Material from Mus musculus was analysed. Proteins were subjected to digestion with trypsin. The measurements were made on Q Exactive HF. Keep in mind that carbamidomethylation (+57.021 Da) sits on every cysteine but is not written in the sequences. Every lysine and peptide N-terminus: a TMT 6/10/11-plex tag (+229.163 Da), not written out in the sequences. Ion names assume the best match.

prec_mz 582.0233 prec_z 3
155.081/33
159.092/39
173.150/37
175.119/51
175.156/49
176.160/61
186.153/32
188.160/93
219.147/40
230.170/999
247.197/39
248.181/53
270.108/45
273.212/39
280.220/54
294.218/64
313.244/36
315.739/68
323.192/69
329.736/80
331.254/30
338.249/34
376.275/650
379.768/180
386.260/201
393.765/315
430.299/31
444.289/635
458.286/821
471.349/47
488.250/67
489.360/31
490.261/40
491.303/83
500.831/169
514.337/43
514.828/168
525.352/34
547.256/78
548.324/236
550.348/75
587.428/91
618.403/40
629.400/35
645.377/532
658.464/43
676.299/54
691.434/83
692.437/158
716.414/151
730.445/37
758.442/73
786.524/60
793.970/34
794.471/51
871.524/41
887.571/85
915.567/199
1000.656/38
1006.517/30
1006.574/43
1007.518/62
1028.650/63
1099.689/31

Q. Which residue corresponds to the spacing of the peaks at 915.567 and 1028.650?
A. The distance between the peaks is 113.083, which fits the residue mass of leucine or isoleucine (L/I), 113.084.

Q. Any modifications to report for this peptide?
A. No reportable modification.

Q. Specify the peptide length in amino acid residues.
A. Length: 10 residues.

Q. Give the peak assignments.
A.
- int(PG), 155.08
- whole tag, 230.17
- int(PGD), 270.11
- b1++, 294.22
- y4++, 323.19
- b2++, 329.74
- y1, 376.28
- b3++, 393.77
- b4++, 458.29
- y2, 491.30
- b5++, 514.83
- y3, 548.32
- b6++, 550.35
- b1, 587.43
- y4, 645.38
- b2, 658.46
- y5, 716.41
- b3, 786.52
- a4, 887.57
- b4, 915.57
- a5, 1000.66
- b5, 1028.65
- b6, 1099.69

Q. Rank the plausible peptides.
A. {"KAQEIAPGDK": "almost certain"}

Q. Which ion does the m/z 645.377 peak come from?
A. m/z 645.377 is assigned as y4, that is, the last 4 residues (PGDK), charge 1+.

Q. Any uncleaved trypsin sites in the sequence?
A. Cleavage did not occur after K1; the total is 1.

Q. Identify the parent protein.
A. Peptidyl-prolyl cis-trans isomerase D (Ppid, Q9CR16), residues 332 to 341.